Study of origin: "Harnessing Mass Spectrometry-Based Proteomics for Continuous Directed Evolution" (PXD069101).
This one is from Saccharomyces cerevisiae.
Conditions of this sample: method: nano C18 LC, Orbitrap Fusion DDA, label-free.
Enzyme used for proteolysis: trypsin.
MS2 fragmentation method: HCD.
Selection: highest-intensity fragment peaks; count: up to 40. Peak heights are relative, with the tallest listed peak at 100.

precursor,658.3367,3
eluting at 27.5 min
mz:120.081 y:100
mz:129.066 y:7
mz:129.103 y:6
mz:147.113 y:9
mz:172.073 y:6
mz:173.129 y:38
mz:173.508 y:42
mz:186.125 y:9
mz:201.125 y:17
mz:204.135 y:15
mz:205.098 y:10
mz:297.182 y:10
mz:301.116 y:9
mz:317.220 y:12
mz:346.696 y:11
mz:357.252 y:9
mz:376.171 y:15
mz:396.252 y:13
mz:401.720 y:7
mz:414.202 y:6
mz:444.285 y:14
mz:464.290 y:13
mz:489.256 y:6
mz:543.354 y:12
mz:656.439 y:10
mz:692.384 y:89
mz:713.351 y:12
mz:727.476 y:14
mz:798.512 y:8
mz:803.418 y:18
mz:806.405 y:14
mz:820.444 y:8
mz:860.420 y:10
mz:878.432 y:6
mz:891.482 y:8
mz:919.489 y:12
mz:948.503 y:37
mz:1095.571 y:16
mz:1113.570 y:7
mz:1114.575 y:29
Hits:
1. ISTEGAATFFGAQPMFLGK	high, 99%
PTMs: none; Formula: C91H137N21O26S; Calculated mass: 1971.9764 Da; Share of listed intensity explained: 68%; Bonds covered: 10 of 18; Protein match: Ornithine carbamoyltransferase (ARG3, P05150); Residues: 72-90
Interpreted peaks:
147.113 → y1
204.135 → y2
317.220 → y3
464.290 → y4
692.384 → y6
346.696 → y6^2
820.444 → y7
891.482 → y8
948.503 → y9
1095.571 → y10
201.125 → b2
878.432 → b9
129.103 → y1-H2O
186.125 → y2-H2O
803.418 → y7-NH3
713.351 → b8-H2O
860.420 → b9-H2O
173.129 → a2
129.066 → internal GA
205.098 → internal FG
376.171 → internal PMF
489.256 → internal PMFL
120.081 → immonium F